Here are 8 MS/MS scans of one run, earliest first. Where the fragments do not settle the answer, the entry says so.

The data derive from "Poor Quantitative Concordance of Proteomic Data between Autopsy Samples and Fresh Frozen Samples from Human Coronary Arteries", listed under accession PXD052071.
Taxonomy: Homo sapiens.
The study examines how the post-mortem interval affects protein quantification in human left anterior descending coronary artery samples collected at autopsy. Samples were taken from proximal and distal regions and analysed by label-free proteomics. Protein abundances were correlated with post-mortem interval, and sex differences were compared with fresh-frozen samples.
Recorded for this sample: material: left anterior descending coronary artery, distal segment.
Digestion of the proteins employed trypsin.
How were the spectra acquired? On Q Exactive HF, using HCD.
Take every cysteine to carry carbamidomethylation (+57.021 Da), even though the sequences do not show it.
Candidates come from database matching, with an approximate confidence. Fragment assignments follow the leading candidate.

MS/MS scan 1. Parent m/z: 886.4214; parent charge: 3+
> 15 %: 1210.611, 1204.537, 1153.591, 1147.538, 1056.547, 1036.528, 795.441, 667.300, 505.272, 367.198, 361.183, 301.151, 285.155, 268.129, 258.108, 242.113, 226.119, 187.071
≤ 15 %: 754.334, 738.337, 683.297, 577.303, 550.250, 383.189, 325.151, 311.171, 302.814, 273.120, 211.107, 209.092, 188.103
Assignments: [(361.183, "y3 +GER"), (1056.547, "y10"), (1153.591, "y11 +P"), (577.303, "y11 2+"), (1210.611, "y12 +G"), (187.071, "b2 +GE"), (683.297, "b8"), (754.334, "b9 +A"), (211.107, "internal-PP[+15.9949]"), (226.119, "internal-AGP"), (242.113, "internal-P[+15.9949]Q"), (268.129, "internal-GPP[+15.9949]"), (285.155, "internal-QGV"), (325.151, "internal-GPP[+15.9949]G"), (383.189, "internal-P[+15.9949]P[+15.9949]GV")]
Potential peptides: {"GEGGP[+15.9949]P[+15.9949]GVAGPP[+15.9949]GGSGPAGPP[+15.9949]GP[+15.9949]QGVKGER": "15%", "GEGGPP[+15.9949]GVAGP[+15.9949]P[+15.9949]GGSGPAGPP[+15.9949]GP[+15.9949]QGVKGER": "5%", "GEGGPP[+15.9949]GVAGPP[+15.9949]GGSGP[+15.9949]AGPP[+15.9949]GP[+15.9949]QGVKGER": "5%"}
Localization is not certain.

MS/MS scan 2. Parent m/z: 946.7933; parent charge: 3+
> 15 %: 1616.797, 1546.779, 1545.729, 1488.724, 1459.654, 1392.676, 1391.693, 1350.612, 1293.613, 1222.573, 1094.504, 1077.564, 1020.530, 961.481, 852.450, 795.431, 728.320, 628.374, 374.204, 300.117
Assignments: [(795.431, "y8"), (852.450, "y9 +G"), (1020.530, "y11 +PA"), (1077.564, "y12 +G"), (1391.693, "y16"), (1488.724, "y17 +P"), (1545.729, "y18 +G"), (1616.797, "y19 +A"), (1222.573, "b14"), (1293.613, "b15 +A"), (1350.612, "b16 +G"), (300.117, "internal-P[+15.9949]GE")]
Potential peptides: {"GAP[+15.9949]GEKGEGGPP[+15.9949]GVAGPP[+15.9949]GGSGPAGPP[+15.9949]GPQGVK": "30%"}

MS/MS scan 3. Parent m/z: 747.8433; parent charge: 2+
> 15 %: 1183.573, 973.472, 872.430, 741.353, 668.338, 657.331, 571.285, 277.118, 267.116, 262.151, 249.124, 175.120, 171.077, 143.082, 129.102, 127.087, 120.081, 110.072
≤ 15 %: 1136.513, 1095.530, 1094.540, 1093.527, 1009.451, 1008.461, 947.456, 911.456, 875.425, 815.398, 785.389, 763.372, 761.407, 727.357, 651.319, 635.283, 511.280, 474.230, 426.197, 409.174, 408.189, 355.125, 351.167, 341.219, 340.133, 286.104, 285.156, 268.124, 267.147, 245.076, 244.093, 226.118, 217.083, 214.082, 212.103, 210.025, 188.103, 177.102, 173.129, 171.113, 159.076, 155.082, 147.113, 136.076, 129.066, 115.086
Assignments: [(175.120, "y1 +R"), (262.151, "y2 +S"), (474.230, "y4 +PD"), (571.285, "y5 +P"), (668.338, "y6 +P"), (815.398, "y7 +F"), (872.430, "y8 +G"), (973.472, "y9 +T"), (277.118, "b2 +FE"), (651.319, "y6-NH3"), (249.124, "a2"), (159.076, "internal-TG"), (217.083, "internal-EN[+0.9840]-CO"), (244.093, "internal-N[+0.9840]Q"), (245.076, "internal-EN[+0.9840]"), (120.081, "immonium F")]
Potential peptides: {"FEN[+0.9840]QTGFPPPDSR picked at isotope +2": "75%", "FENQ[+0.9840]TGFPPPDSR picked at isotope +2": "10%"}
Taxon: Homo sapiens

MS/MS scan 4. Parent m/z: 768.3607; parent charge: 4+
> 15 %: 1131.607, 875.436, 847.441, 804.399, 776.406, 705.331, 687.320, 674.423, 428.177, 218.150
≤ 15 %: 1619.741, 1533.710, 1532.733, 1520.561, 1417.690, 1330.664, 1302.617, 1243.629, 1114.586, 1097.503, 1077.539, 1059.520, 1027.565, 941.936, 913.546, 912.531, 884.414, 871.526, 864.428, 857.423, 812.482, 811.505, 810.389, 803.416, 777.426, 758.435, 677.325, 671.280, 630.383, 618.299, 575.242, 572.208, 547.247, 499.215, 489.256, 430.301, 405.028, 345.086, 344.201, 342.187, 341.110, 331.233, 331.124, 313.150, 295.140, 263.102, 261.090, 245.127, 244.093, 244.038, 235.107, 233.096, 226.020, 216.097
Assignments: [(218.150, "y2 +AK"), (331.233, "y3 +I"), (430.301, "y4 +V"), (674.423, "y6 +PF"), (912.531, "y8 +TH"), (1027.565, "y9 +D"), (1114.586, "y10 +S"), (1243.629, "y11 +E"), (1330.664, "y12 +S"), (1417.690, "y13 +S"), (1532.733, "y14 +D"), (1619.741, "y15 +S"), (1097.503, "y20 2+"), (342.187, "b3 +RGQ"), (489.256, "b4 +F"), (618.299, "b5 +E"), (705.331, "b6 +S"), (804.399, "b7 +V"), (875.436, "b8 +A"), (1059.520, "b10 +PS"), (1302.617, "b12 +QN[+0.9840]"), (687.320, "b6-H2O"), (857.423, "b8-H2O"), (776.406, "a7"), (847.441, "a8"), (216.097, "internal-SQ"), (235.107, "internal-FS"), (244.093, "internal-QN[+0.9840]"), (245.127, "internal-PF"), (263.102, "internal-N[+0.9840]F"), (295.140, "internal-PSQ-H2O"), (313.150, "internal-PSQ"), (331.124, "internal-SQN[+0.9840]"), (428.177, "internal-PSQN[+0.9840]"), (575.242, "internal-PSQN[+0.9840]F")]
Potential peptides: {"RGQFESVAPSQN[+0.9840]FSDSSESDTHPFVIAK picked at isotope +2": "70%", "RGQFESVAPSQ[+0.9840]NFSDSSESDTHPFVIAK picked at isotope +2": "20%"}
Taxon: Homo sapiens

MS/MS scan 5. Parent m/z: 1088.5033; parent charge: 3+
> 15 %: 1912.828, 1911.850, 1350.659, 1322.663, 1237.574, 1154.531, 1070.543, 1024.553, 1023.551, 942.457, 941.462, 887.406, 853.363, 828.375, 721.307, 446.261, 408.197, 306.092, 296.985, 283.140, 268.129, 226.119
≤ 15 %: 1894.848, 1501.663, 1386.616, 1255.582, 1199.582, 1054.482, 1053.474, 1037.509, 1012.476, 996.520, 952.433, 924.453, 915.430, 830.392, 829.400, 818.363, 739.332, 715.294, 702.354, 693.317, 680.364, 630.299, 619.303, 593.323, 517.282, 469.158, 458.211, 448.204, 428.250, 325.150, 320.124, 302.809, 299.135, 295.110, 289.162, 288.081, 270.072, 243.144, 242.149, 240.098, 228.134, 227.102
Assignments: [(448.204, "y4"), (739.332, "y6 +YQ"), (853.363, "y7 +N"), (952.433, "y8 +V"), (1053.474, "y9 +T"), (1154.531, "y10 +T"), (1255.582, "y11 +T"), (1386.616, "y12 +M"), (1501.663, "y13 +N[+0.9840]"), (1911.850, "y17"), (721.307, "b5"), (818.363, "b6 +P"), (915.430, "b7 +P"), (458.211, "b7 2+"), (1012.476, "b8 +P"), (1237.574, "b10 +PQ"), (619.303, "b10 2+"), (1350.659, "b11 +I"), (1054.482, "b18 2+"), (1894.848, "y17-NH3"), (693.317, "a5"), (1322.663, "a11"), (283.140, "internal-PNA")]
Potential peptides: {"REQFCPPPPQIPNAQN[+0.9840]MTTTVNYQDGEK picked at isotope +2": "70%", "REQFCPPPPQIPN[+0.9840]AQNMTTTVNYQDGEK picked at isotope +2": "15%"}
Taxon: Homo sapiens

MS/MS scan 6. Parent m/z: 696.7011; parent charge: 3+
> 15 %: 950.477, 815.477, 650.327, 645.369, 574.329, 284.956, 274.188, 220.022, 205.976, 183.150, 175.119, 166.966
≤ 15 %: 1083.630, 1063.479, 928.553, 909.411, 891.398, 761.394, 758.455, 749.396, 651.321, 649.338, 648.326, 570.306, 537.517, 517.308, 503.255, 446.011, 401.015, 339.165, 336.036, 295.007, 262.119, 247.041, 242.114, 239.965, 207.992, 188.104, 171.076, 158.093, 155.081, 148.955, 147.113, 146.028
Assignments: [(175.119, "y1 +R"), (517.308, "y5"), (574.329, "y6 +G"), (645.369, "y7 +A"), (758.455, "y8 +I"), (815.477, "y9 +G"), (928.553, "y10 +L"), (909.411, "b11"), (1063.479, "b13 +PG"), (158.093, "y1-NH3"), (891.398, "b11-H2O"), (155.081, "internal-GP"), (171.076, "internal-P[+15.9949]G"), (242.114, "internal-P[+15.9949]GA"), (339.165, "internal-PP[+15.9949]GA")]
Potential peptides: {"GSP[+15.9949]GAQGPP[+15.9949]GAPGPLGIAGITGAR": "30%"}

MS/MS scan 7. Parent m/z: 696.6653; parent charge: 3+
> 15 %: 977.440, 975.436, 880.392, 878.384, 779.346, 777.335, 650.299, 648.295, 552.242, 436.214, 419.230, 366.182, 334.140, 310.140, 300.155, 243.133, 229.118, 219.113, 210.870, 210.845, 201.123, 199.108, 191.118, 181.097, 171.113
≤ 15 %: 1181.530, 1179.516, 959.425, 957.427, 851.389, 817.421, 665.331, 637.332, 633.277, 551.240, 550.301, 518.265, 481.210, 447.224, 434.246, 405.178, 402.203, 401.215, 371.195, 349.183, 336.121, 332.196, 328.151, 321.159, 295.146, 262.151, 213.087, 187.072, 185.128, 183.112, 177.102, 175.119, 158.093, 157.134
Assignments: [(175.119, "y1 +R"), (262.151, "y2 +S"), (349.183, "y3 +S"), (436.214, "y4 +S"), (551.240, "y5 +N[+0.9840]"), (648.295, "y6 +P"), (777.335, "y7 +E"), (878.384, "y8 +T"), (975.436, "y9 +P"), (1179.516, "y11 +GF"), (229.118, "b2 +LD"), (300.155, "b3 +A"), (447.224, "b4 +F"), (665.331, "b6 +FA"), (158.093, "y1-NH3"), (957.427, "y9-H2O"), (201.123, "a2"), (419.230, "a4"), (637.332, "a6"), (157.134, "internal-AL-CO"), (171.113, "internal-PT-CO"), (181.097, "internal-PT-H2O"), (185.128, "internal-AL"), (187.072, "internal-DA"), (191.118, "internal-AF-CO"), (199.108, "internal-PT"), (213.087, "internal-PN[+0.9840]"), (219.113, "internal-AF"), (243.133, "internal-LE"), (295.146, "internal-FF"), (310.140, "internal-PTE-H2O"), (328.151, "internal-PTE"), (332.196, "internal-FAL"), (334.140, "internal-DAF"), (366.182, "internal-AFF"), (371.195, "internal-ALEG"), (481.210, "internal-DAFF"), (552.242, "y5 isotope")]
Potential peptides: {"LDAFFALEGFPTEPN[+0.9840]SSSR picked at isotope +2": "90%"}
Modified residues: deamidation on N15; Taxon: Homo sapiens; Residues whose order the peaks leave open: L1-D2, F5-A6, L7-E8, G9-F10

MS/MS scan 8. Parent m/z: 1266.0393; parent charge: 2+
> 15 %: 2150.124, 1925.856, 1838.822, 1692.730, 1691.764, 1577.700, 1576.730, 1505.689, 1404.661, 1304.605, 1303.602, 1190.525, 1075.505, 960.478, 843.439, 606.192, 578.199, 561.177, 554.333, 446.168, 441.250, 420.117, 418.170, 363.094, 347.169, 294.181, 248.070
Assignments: [(294.181, "y2 +FK"), (441.250, "y3 +F"), (554.333, "y4 +L"), (843.439, "y7 +GTM"), (248.070, "b2 +CS"), (363.094, "b3 +D"), (420.117, "b4 +G"), (606.192, "b5 +W"), (578.199, "a5"), (446.168, "internal-SDGW")]
Potential peptides: {"CSDGWSFDATTLDDN[+0.9840]GTMLFFK picked at isotope +2": "85%"}
Modified residues: deamidation on N15; Taxon: Homo sapiens; Residues whose order the peaks leave open: C1-S2, S6-N15, G16-M18, F21-K22